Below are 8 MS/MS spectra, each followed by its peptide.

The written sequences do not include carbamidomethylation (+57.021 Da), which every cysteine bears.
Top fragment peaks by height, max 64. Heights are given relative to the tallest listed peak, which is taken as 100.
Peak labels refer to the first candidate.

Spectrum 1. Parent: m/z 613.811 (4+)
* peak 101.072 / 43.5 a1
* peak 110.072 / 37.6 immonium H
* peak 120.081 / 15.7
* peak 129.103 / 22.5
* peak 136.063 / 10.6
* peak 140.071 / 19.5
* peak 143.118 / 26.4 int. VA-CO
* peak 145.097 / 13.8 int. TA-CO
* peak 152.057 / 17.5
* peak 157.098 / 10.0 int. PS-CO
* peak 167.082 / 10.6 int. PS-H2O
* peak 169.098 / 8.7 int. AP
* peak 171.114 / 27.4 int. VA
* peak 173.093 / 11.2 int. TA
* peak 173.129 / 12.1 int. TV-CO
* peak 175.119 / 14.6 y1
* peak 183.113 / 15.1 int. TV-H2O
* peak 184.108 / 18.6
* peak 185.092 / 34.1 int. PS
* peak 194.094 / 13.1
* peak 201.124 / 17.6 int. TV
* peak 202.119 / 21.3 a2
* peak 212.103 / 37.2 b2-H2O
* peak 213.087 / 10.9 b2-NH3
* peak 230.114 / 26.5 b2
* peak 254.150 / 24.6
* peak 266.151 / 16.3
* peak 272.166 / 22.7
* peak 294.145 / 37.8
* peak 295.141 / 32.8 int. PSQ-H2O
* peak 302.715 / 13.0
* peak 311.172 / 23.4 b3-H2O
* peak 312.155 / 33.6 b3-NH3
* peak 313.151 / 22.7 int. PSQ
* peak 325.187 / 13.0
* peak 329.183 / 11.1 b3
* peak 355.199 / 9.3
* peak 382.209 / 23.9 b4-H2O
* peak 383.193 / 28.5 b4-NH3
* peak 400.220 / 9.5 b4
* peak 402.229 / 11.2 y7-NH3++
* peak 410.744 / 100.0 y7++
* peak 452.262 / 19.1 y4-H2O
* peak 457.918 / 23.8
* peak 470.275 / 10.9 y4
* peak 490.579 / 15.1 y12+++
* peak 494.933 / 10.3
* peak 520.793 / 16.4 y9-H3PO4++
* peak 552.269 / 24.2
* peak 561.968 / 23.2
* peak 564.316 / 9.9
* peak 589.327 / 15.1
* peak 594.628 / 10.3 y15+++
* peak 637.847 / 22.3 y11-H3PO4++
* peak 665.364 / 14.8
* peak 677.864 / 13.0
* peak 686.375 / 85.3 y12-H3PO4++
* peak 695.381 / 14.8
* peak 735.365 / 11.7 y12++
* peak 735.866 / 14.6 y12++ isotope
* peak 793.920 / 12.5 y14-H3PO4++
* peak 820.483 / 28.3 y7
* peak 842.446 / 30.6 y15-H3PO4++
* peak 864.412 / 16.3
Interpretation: QTVAVTAPSQPPHHT(ph)PPRPTPR 99%

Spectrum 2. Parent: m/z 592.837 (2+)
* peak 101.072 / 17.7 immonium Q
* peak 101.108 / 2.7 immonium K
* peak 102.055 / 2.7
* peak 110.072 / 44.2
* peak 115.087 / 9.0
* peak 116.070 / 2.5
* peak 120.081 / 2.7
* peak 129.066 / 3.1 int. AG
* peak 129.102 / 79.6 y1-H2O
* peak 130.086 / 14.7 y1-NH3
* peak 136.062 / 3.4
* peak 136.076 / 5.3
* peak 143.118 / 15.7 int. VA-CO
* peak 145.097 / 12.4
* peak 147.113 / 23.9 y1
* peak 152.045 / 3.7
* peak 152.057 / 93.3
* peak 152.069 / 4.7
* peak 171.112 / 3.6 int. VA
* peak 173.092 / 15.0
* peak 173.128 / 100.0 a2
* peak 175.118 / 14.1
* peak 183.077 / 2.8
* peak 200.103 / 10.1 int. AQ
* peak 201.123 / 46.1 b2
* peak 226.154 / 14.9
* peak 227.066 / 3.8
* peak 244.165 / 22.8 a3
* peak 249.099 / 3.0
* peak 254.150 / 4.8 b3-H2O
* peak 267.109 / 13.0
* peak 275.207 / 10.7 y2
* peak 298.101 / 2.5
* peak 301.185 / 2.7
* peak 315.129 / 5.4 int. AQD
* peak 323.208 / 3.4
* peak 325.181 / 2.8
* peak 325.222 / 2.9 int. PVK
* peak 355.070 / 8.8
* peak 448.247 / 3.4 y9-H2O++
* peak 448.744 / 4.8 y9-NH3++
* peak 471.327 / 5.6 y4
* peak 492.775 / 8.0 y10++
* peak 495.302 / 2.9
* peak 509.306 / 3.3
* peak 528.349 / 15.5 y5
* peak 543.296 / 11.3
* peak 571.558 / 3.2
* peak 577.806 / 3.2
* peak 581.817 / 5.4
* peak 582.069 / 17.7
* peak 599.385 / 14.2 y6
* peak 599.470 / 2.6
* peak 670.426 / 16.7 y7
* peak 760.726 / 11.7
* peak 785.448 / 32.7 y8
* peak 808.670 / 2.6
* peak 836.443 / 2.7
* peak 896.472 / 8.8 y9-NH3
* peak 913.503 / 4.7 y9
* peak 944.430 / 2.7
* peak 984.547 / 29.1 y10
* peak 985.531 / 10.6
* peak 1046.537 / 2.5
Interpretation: TVAQDAAGPVKK 99%

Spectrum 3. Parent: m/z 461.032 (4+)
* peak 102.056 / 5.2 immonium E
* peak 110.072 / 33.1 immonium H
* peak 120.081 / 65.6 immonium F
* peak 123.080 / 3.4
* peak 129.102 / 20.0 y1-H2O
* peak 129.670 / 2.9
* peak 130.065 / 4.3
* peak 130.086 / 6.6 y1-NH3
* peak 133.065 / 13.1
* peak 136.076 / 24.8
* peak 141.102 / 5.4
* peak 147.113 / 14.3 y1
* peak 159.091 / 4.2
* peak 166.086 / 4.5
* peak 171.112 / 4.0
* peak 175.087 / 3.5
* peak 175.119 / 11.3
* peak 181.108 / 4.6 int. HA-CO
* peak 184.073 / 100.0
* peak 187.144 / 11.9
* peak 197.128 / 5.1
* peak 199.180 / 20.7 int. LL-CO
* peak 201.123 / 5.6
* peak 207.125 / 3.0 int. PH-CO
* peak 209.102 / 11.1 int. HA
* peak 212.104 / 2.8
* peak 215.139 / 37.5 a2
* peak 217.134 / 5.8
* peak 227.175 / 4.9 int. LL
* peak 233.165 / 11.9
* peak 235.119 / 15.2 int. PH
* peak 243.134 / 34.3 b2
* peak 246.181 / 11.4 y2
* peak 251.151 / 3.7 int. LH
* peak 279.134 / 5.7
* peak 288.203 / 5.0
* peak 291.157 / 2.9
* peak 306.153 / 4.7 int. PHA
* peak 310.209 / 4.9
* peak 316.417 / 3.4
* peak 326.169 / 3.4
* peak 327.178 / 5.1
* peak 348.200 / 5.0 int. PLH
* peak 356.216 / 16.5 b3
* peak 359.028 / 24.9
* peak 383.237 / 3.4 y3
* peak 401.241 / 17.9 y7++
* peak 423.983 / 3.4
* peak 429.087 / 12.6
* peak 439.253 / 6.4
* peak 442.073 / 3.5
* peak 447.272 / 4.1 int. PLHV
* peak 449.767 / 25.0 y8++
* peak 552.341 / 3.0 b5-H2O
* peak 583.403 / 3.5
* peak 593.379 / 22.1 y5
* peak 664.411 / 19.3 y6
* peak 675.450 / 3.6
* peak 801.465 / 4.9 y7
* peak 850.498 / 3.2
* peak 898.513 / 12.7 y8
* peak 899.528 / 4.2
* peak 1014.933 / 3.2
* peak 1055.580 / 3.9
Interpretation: LELLTLIFPHAPLHVK 99%

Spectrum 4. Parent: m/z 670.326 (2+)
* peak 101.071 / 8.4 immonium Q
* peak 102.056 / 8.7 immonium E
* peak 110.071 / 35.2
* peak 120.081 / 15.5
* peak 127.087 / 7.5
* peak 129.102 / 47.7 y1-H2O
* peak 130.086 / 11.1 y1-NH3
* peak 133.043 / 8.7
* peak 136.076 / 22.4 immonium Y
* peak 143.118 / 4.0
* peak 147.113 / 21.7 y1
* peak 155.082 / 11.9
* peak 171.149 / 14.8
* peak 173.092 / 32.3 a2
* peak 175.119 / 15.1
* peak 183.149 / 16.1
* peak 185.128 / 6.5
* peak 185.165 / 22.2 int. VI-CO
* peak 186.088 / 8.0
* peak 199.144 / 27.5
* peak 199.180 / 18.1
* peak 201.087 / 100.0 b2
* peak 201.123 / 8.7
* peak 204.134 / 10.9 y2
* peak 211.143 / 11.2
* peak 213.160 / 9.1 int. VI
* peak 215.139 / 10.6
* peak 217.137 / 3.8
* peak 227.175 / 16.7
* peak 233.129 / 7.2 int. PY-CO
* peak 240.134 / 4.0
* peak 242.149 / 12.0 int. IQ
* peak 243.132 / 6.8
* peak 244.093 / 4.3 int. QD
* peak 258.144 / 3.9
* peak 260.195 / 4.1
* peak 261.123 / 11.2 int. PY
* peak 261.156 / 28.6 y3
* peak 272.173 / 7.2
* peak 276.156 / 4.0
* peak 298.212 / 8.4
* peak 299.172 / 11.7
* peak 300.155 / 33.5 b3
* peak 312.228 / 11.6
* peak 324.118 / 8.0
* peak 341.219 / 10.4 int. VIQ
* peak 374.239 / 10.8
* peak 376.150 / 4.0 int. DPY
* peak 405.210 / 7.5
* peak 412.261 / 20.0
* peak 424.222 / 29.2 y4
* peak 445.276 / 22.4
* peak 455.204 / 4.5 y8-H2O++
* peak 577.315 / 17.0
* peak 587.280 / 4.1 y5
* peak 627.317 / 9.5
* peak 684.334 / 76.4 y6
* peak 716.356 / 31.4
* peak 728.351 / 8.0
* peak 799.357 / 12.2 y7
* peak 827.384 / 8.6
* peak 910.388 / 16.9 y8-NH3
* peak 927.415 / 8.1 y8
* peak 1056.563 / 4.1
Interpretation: AEVIQDPYYGGK 90%

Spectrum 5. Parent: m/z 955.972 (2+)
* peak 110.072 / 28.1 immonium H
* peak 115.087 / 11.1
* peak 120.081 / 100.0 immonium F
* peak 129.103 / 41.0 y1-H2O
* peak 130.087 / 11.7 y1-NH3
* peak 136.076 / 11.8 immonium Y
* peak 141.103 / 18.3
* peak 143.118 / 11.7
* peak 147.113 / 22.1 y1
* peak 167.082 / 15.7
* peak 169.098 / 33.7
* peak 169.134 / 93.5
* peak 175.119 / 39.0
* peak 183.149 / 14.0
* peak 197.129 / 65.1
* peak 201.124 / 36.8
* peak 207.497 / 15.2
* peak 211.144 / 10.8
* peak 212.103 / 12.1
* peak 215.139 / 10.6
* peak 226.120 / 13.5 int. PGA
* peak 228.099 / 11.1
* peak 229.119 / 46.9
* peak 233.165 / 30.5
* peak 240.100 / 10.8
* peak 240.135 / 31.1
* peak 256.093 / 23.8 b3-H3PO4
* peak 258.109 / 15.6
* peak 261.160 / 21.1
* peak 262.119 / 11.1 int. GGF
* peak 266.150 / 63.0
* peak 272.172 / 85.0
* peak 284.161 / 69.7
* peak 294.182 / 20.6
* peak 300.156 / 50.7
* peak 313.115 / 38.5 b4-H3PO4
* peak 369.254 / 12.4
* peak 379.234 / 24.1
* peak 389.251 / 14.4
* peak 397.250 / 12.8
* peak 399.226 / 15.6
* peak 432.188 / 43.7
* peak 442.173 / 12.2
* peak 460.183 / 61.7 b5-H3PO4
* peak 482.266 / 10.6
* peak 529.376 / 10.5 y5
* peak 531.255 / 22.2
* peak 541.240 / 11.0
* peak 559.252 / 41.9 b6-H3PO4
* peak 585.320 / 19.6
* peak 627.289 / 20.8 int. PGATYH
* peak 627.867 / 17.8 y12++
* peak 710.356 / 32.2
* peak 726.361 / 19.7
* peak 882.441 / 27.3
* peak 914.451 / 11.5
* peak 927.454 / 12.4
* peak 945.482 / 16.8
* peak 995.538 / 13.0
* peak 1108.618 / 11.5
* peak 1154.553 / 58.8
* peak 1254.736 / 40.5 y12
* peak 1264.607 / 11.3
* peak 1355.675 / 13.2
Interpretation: S(ph)EGGFVPGATYHVGVLLK 90%

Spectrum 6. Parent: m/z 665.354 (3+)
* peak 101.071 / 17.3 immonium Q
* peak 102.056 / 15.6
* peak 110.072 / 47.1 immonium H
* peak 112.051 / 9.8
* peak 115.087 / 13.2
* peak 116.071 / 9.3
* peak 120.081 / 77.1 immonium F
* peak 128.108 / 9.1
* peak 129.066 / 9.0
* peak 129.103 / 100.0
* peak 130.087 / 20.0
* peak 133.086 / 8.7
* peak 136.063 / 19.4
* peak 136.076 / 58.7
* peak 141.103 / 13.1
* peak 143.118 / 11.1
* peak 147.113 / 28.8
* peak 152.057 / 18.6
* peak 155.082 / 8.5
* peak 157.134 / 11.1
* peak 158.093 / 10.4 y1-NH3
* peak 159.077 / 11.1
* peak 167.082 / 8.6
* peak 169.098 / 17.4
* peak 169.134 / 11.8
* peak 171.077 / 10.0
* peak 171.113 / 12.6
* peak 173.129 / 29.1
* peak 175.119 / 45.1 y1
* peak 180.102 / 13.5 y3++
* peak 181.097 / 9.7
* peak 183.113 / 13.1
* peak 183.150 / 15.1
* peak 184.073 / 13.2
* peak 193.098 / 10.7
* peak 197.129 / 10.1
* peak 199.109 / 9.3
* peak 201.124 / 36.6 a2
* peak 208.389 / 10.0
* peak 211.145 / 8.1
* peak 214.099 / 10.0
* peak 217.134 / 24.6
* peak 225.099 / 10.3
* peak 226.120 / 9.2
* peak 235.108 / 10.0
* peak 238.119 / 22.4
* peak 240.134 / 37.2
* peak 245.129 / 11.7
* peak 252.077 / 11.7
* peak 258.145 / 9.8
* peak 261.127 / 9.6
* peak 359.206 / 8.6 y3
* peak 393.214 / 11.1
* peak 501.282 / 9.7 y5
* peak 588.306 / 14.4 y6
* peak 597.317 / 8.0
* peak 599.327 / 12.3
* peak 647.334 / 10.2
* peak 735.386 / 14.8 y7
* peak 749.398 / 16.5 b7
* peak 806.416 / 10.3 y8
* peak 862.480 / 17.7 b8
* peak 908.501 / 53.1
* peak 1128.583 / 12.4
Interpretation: DLQHLAALPASAAFSAASPR 90%

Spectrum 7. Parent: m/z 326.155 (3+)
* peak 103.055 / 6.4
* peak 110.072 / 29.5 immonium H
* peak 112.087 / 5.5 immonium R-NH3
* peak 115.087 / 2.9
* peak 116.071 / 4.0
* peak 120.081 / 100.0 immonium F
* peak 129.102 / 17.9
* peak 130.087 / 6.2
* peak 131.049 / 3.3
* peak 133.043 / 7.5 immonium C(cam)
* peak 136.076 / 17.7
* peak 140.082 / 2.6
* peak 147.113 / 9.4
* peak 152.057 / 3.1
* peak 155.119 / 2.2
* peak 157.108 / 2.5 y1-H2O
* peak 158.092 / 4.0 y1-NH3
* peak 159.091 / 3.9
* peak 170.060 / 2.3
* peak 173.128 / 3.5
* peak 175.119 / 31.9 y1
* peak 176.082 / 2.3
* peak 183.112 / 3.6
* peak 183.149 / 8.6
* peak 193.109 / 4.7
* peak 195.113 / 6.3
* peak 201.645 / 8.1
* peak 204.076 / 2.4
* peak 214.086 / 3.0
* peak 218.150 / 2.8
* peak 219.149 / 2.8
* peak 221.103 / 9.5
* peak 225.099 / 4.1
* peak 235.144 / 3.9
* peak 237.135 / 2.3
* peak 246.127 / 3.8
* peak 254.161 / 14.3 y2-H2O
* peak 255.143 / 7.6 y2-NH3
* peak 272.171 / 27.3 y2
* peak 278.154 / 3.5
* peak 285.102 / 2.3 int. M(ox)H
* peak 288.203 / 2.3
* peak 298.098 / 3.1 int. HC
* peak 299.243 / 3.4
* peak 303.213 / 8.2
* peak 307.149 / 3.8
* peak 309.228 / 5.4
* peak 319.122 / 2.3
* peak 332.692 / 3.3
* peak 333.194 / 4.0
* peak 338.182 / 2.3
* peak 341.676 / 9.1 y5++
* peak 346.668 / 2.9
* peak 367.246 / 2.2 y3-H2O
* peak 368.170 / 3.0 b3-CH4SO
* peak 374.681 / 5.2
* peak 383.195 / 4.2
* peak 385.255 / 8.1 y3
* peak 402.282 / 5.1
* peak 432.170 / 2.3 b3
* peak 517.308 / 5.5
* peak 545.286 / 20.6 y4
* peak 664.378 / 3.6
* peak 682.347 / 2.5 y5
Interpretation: FM(ox)HCLPR 99%

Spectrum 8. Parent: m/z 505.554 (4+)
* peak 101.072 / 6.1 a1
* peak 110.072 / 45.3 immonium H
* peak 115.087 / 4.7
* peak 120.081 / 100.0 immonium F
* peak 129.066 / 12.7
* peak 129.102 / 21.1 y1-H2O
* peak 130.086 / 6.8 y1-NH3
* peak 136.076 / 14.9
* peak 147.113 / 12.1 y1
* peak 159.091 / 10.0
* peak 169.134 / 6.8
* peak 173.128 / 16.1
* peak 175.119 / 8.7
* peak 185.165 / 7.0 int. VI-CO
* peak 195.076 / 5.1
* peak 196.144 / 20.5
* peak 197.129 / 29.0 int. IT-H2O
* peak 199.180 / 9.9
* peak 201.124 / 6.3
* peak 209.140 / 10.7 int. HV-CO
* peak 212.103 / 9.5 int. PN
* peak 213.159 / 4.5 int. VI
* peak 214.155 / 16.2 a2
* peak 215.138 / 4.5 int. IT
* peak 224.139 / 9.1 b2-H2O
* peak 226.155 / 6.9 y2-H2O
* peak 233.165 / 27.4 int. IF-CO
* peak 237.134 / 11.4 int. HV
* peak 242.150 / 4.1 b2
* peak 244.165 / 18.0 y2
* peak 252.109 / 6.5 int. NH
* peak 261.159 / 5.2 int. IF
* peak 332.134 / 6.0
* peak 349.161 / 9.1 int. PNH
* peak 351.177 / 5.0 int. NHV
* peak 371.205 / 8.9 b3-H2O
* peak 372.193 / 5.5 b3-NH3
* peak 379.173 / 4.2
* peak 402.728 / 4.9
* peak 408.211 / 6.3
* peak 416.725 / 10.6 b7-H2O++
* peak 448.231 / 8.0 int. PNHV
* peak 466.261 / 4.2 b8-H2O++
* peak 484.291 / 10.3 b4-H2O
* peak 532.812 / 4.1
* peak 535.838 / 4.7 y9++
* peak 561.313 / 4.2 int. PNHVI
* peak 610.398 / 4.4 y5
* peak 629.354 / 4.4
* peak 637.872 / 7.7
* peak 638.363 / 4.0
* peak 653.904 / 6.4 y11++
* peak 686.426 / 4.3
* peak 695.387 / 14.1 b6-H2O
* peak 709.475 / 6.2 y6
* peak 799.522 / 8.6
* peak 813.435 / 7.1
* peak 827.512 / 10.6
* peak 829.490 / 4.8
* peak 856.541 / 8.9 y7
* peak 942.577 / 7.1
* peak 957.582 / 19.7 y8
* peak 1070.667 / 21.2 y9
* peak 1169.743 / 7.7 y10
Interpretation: QIFLPNHVITFVRPLPK 99%

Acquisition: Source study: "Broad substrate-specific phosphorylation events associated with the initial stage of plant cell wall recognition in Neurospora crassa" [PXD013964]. Species sampled: Neurospora crassa. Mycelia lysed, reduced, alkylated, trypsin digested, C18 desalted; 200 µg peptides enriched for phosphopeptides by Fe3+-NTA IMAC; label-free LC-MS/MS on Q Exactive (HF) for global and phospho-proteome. Digestion protease: trypsin.